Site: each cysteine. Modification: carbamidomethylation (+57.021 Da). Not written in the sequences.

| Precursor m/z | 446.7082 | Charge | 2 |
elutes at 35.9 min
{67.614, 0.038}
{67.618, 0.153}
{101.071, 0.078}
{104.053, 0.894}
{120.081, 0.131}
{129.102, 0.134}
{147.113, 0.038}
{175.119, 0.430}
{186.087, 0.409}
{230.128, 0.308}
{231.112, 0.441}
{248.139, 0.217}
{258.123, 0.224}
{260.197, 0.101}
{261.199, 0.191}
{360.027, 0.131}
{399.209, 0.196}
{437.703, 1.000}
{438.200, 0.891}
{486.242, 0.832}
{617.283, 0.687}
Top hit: QFMSSHR
Probability: 95%
Modified residues: none | Molecular formula: C37H57N13O11S | Calculated mass: 891.4021 Da | Organism: Pseudomonas putida
What each peak is:
{67.614, 0.038} ?
{67.618, 0.153} ?
{101.071, 0.078} a1
{104.053, 0.894} immonium M
{120.081, 0.131} immonium F
{129.102, 0.134} ?
{147.113, 0.038} ?
{175.119, 0.430} y1
{186.087, 0.409} ?
{230.128, 0.308} ?
{231.112, 0.441} ?
{248.139, 0.217} a2
{258.123, 0.224} b2-H2O
{260.197, 0.101} ?
{261.199, 0.191} ?
{360.027, 0.131} ?
{399.209, 0.196} y3
{437.703, 1.000} p-H2O(2+)
{438.200, 0.891} p-NH3(2+)
{486.242, 0.832} y4
{617.283, 0.687} y5

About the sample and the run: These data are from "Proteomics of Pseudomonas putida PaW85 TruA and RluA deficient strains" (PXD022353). organism=Pseudomonas putida KT2440. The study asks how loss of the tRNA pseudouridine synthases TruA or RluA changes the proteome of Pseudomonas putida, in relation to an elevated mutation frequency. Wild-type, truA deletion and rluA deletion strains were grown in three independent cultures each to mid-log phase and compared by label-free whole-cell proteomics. Sample conditions: strain: PaW85 (KT2440 isogenic); material: whole cells; genotype: wild type; medium: M9 glucose + casamino acids; time: mid-log phase. Protein cleavage by trypsin. Analysis was carried out on LTQ Orbitrap XL.